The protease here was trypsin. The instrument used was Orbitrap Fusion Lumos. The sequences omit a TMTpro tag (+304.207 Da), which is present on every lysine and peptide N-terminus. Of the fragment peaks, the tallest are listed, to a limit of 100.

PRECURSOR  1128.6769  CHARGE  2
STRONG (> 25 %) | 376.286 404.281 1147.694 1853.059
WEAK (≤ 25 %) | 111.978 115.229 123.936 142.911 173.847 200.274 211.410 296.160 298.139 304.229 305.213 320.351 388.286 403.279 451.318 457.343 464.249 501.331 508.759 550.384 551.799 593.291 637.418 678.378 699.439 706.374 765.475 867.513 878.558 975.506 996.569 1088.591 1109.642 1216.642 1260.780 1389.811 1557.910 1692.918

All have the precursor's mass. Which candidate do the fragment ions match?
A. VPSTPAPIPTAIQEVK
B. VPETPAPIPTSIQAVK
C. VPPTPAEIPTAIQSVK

C
The number of matched b and y ions is 5 for A, 9 for B and 16 for C.

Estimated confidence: 99%
Assigned peaks: 404.281: b1, 1853.059: y15, 1147.694: y8, 376.286: a1, 451.318: y1, 305.213: intact tag, 1557.910: y12, 637.418: y3, 765.475: y4, 593.291: internal PPTPAE, 296.160: internal PPT, 1109.642: b8, 1260.780: y9, 464.249: internal PPTPA, 996.569: b7, 501.331: b2, 699.439: b4, 298.139: internal PAE, 878.558: y5, 1389.811: y10, 550.384: y2, 867.513: b6